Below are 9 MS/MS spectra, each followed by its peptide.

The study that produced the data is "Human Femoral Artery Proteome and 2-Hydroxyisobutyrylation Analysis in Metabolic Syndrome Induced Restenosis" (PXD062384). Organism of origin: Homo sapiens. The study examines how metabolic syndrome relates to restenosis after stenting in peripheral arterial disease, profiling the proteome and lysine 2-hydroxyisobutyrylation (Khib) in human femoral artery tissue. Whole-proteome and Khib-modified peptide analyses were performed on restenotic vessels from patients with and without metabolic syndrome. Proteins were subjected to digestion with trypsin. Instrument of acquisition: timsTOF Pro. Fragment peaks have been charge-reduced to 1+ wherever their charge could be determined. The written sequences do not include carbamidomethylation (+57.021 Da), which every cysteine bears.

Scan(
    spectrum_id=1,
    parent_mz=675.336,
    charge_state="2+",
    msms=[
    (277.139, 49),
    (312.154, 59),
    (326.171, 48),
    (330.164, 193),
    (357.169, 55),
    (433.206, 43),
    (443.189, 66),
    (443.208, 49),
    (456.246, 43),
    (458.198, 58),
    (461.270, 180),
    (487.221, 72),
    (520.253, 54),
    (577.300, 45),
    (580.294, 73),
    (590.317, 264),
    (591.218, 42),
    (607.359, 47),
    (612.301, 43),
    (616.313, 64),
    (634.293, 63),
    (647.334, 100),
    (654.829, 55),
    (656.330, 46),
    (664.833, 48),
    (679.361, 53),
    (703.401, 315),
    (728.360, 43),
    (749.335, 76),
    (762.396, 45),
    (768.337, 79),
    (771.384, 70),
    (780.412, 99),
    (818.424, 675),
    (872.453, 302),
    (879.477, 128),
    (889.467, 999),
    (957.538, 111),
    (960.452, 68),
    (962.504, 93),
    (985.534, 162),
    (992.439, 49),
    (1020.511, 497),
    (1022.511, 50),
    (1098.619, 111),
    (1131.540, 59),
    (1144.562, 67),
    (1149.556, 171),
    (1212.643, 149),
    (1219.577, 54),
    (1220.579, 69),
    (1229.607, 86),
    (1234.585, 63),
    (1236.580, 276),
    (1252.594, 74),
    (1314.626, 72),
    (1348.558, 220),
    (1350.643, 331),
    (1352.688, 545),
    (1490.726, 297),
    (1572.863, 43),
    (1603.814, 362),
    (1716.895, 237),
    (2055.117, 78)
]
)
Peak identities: b3-H2O at 312.154, b3 at 330.164, b4-H2O at 443.189, y4 at 461.270, y5 at 590.317, y6 at 703.401, y7 at 818.424, y8-NH3 at 872.453, y8 at 889.467, y9 at 1020.511, y10-H2O at 1131.540, y10 at 1149.556, y11 at 1236.580
ID: LSEMADLENLSK
Probability correct: 0.99
Next best: none
Mods: none
Chemical formula: C56H96N14O22S
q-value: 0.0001
Observed mass: 1348.657 Da

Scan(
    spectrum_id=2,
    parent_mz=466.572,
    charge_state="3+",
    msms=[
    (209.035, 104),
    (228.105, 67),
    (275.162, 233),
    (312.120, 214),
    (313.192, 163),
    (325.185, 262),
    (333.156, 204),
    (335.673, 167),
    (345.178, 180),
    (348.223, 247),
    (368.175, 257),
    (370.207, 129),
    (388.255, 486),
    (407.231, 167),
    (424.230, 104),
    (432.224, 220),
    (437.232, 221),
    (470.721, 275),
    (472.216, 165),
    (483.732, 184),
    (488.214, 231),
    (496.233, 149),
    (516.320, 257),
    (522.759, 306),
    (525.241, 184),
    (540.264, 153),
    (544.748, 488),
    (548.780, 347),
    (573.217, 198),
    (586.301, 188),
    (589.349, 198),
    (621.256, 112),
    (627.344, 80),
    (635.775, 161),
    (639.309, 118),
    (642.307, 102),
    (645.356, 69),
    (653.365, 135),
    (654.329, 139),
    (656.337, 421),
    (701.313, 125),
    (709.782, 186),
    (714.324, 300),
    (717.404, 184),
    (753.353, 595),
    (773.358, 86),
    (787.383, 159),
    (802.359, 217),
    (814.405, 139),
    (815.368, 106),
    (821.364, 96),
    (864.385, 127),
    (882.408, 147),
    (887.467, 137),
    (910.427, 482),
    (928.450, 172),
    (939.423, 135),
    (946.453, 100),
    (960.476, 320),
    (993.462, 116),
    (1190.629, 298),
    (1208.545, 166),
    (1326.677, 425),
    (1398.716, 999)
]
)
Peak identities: int. QLA at 313.192, b6-NH3++ at 333.156, int. TKD at 345.178, b7-H2O++ at 368.175, y4 at 388.255, y9-NH3++ at 472.216, y5 at 516.320, y11-H2O++ at 586.301, y6-H2O at 627.344, y6 at 645.356, b7 at 753.353, b8-H2O at 864.385, b8 at 882.408, y9 at 960.476, y12 at 1326.677
ID: AHTKDEAEQLAGK
Probability correct: 0.90
Next best: none
Mods: none
Chemical formula: C58H96N18O22
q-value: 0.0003
Observed mass: 1396.694 Da

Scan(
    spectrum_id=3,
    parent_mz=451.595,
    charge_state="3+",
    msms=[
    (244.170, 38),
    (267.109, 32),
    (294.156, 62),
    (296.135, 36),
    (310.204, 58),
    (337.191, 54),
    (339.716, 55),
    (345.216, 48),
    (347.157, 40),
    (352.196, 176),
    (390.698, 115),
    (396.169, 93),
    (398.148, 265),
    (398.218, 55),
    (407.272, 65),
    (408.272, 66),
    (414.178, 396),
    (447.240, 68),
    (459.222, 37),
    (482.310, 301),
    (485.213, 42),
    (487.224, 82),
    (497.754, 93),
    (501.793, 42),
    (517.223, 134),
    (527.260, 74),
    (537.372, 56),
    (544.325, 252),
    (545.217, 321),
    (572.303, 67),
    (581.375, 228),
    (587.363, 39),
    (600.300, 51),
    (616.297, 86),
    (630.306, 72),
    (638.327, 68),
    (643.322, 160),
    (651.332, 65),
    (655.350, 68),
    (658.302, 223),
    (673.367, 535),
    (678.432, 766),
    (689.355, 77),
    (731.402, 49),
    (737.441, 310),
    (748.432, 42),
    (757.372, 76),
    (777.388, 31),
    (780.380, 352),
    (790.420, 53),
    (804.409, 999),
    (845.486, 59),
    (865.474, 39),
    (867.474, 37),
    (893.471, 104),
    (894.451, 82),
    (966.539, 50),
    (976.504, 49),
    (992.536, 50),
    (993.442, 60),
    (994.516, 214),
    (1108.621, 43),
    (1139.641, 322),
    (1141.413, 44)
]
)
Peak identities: b3 at 352.196, b8++ at 497.754, y6-NH3 at 731.402, y6 at 748.432, y7 at 845.486, b7 at 865.474, b8-H2O at 976.504, b8 at 994.516
ID: TIHRPPYEIVK
Probability correct: 0.90
Next best: none
Mods: none
Chemical formula: C63H101N17O16
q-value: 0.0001
Observed mass: 1351.763 Da

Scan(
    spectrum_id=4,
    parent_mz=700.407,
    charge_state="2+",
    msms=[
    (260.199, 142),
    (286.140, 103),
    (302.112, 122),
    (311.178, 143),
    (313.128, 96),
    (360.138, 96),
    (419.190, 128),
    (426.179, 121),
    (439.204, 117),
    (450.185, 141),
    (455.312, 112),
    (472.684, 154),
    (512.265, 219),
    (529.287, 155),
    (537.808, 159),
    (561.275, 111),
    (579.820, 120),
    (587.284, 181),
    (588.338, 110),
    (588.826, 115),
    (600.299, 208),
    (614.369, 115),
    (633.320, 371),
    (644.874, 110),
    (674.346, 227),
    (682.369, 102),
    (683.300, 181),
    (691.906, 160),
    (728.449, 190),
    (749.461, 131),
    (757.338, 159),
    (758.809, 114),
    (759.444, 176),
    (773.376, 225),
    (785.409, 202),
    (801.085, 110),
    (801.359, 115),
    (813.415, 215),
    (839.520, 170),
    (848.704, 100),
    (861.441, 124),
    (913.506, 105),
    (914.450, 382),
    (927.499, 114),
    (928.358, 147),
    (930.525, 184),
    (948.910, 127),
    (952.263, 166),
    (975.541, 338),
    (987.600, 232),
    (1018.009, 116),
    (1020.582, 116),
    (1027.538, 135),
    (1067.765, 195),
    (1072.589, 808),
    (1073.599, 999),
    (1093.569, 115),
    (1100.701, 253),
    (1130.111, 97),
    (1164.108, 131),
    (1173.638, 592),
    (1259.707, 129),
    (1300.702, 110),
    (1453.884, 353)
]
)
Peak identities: y2 at 260.199, parent-NH3++ at 691.906, b8 at 913.506, y8 at 975.541, b9 at 1027.538, y9 at 1072.589, y9 isotope at 1073.599, y10 at 1173.638
ID: LLTPGFHFNILK
Probability correct: 0.99
Next best: none
Mods: none
Chemical formula: C69H106N16O15
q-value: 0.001
Observed mass: 1398.799 Da

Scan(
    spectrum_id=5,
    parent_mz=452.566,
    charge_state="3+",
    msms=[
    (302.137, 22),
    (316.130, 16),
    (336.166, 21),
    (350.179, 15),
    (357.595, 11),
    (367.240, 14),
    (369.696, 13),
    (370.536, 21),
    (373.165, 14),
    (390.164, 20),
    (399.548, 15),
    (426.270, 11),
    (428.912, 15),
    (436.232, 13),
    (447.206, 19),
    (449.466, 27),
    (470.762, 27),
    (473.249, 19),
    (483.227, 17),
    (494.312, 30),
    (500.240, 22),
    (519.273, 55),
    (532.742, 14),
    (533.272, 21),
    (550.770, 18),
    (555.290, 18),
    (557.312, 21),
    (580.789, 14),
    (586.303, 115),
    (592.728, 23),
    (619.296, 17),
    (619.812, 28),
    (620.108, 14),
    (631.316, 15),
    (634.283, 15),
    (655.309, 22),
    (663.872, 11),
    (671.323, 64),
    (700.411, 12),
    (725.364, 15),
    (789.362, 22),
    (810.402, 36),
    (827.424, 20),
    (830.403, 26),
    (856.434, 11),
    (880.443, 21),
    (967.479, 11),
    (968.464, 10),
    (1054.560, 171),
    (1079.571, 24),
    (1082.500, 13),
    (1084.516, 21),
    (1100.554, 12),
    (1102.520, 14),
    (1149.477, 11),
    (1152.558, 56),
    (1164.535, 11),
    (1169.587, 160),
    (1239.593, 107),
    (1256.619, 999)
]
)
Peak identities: b3 at 302.137, y5++ at 336.166, y7++ at 470.762, y8-NH3++ at 519.273, y10-H2O++ at 619.812, y5 at 671.323, y6-NH3 at 810.402, y6 at 827.424, y8 at 1054.560, y9-NH3 at 1152.558, b10-NH3 at 1164.535, y9 at 1169.587, y10-NH3 at 1239.593, y10 at 1256.619
ID: VSDNLRPFHDR
Probability correct: 0.99
Next best: none
Mods: none
Chemical formula: C58H90N20O18
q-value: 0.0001
Observed mass: 1354.676 Da

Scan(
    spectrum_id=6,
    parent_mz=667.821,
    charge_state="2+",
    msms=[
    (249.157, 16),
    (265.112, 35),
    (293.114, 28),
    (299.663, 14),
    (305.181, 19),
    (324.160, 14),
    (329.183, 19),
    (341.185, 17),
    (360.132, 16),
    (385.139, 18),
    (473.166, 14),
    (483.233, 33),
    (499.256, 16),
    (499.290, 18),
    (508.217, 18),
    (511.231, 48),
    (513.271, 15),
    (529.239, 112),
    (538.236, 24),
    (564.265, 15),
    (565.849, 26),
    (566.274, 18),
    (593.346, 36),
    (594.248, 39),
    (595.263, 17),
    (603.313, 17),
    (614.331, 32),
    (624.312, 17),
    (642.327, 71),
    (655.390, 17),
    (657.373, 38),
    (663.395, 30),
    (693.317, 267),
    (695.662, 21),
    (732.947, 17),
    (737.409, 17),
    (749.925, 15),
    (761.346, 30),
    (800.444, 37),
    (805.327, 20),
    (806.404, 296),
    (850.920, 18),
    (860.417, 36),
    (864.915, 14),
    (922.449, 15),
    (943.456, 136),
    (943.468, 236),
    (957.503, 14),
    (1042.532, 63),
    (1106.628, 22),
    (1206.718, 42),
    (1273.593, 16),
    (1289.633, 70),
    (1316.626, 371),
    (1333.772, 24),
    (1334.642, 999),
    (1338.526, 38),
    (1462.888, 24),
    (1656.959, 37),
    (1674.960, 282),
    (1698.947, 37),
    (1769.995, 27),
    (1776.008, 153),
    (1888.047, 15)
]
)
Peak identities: b2 at 293.114, b4-H2O at 511.231, b4 at 529.239, y4 at 594.248, a5 at 614.331, b5-H2O at 624.312, b5 at 642.327, y5 at 693.317, y6 at 806.404, y7 at 943.456, y8 at 1042.532, parent at 1334.642
ID: EYVHLVCQMR
Probability correct: 0.99
Next best: none
Mods: only the fixed ones
Chemical formula: C57H91N17O16S2
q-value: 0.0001
Observed mass: 1333.627 Da

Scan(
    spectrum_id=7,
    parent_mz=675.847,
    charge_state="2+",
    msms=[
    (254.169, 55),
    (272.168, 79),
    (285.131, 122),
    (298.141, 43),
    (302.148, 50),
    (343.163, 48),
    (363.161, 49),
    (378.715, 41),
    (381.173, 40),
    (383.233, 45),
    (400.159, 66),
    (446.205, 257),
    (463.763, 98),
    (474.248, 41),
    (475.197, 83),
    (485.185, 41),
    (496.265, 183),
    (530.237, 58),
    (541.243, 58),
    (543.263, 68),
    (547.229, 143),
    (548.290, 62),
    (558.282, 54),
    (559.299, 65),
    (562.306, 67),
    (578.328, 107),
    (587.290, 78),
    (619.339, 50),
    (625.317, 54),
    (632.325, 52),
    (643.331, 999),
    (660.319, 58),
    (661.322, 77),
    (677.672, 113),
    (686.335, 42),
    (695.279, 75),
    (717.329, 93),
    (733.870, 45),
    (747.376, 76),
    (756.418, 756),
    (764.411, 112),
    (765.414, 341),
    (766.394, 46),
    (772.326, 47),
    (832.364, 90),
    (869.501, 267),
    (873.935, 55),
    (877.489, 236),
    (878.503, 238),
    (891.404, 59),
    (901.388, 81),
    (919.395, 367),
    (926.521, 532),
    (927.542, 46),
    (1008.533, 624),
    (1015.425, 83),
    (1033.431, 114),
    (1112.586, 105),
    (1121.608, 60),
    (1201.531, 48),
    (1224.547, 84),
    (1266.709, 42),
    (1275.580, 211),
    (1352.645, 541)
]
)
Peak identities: b4 at 343.163, y8-NH3++ at 496.265, y5 at 578.328, b6 at 587.290, y6-NH3 at 747.376, y6 at 764.411, y7 at 877.489, y8 at 1008.533, y9 at 1121.608
ID: GGDIMLWNFGIK
Probability correct: 0.90
Next best: none
Mods: none
Chemical formula: C63H95N15O16S
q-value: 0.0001
Observed mass: 1349.679 Da

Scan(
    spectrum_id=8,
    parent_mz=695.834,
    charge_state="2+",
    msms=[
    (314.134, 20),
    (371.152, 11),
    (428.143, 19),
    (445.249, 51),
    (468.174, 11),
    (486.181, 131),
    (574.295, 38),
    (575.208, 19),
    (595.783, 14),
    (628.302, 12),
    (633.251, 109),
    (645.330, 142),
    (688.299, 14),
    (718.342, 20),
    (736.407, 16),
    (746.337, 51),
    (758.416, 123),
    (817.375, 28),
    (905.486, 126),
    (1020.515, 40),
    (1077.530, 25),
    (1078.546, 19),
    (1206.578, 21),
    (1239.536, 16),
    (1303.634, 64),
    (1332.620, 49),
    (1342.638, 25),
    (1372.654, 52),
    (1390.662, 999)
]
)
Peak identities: b4-NH3 at 371.152, b7-NH3 at 628.302, b7 at 645.330, y6 at 746.337, b8 at 758.416, y7 at 817.375, y12 at 1303.634, parent at 1390.662
ID: SATQVSAIHM[Oxidation]DSK
Probability correct: 0.90
Next best: none
Mods: oxidation on M10
Chemical formula: C56H95N17O22S
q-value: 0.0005
Observed mass: 1389.653 Da

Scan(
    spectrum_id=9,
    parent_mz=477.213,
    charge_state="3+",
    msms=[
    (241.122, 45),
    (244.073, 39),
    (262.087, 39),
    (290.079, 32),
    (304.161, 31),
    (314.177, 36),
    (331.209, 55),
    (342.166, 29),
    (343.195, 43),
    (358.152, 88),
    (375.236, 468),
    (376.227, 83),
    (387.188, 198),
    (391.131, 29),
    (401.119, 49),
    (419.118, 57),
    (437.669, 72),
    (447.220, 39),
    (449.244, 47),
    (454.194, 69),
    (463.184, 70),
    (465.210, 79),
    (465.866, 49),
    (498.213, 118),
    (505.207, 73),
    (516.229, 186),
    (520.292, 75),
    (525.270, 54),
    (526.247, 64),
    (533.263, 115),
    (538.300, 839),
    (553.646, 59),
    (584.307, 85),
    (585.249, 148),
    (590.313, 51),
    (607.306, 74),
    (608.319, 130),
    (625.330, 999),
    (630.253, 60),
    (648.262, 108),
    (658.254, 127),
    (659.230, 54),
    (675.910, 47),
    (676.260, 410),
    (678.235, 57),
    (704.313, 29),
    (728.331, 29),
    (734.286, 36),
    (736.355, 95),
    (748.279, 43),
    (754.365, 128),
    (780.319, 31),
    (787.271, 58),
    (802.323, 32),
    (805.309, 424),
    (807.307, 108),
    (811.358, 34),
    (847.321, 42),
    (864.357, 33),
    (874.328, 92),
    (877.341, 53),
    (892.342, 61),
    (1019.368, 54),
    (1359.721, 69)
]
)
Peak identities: b2-NH3 at 241.122, int. EC-CO at 262.087, int. EC at 290.079, y5-H2O++ at 304.161, y3 at 375.236, b3 at 387.188, b7-H2O++ at 437.669, b4-H2O at 498.213, b4 at 516.229, y4-H2O at 520.292, y4 at 538.300, y5 at 625.330, a5 at 648.262, b5-H2O at 658.254, b5-NH3 at 659.230, b5 at 676.260, y6-H2O at 736.355, y6 at 754.365, b6 at 805.309, b7-H2O at 874.328, b7 at 892.342
ID: KEEECESYTVR
Probability correct: 0.99
Next best: none
Mods: only the fixed ones
Chemical formula: C58H92N16O24S
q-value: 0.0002
Observed mass: 1428.617 Da